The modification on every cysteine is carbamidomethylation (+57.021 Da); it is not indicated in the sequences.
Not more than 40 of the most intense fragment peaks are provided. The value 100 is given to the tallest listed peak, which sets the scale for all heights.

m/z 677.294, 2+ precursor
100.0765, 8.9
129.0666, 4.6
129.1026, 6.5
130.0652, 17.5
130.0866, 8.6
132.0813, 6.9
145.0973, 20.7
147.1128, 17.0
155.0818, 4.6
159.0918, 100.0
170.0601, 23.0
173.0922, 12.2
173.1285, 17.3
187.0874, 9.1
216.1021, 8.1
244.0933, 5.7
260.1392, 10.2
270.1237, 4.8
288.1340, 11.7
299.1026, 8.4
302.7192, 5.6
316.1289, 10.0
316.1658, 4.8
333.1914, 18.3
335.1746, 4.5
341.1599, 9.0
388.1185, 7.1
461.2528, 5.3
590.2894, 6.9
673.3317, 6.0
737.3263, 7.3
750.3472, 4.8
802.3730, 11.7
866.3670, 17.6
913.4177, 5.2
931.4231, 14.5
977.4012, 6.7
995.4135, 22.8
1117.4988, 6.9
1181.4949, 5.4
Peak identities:
* 147.1128 = y1 +K
* 333.1914 = y2 +W
* 461.2528 = y3 +Q
* 590.2894 = y4 +E
* 737.3263 = y5 +M(ox)
* 866.3670 = y6 +E
* 995.4135 = y7 +E
* 1181.4949 = y8 +W
* 173.0922 = b2 +AT
* 129.1026 = y1-H2O
* 130.0866 = y1-NH3
* 316.1658 = y2-NH3
* 673.3317 = y5-CH4SO
* 802.3730 = y6-CH4SO
* 977.4012 = y7-H2O
* 1117.4988 = y8-CH4SO
* 155.0818 = b2-H2O
* 341.1599 = b3-H2O
* 145.0973 = a2
* 260.1392 = internal TW-CO
* 270.1237 = internal TW-H2O
* 288.1340 = internal TW
* 316.1289 = internal WE
* 159.0918 = immonium W
Call: ATWEEM(ox)EQWK
Estimated confidence: confident, 99%
Modified residues: oxidation on M6
Matched intensity: 69%
Backbone bonds with an ion: 8 of 9
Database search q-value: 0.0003
Source protein: NADH dehydrogenase [ubiquinone] 1 beta subcomplex subunit 7 (ndub-7, P90789)
Neutral mass: 1352.573 Da

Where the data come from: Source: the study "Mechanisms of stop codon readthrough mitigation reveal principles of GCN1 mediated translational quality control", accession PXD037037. The study covers Caenorhabditis elegans and Homo sapiens. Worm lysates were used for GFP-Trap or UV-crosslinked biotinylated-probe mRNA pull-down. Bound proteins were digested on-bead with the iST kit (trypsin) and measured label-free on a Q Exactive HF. The peptides come from proteins digested with trypsin. Data were collected with HCD fragmentation on Q Exactive HF.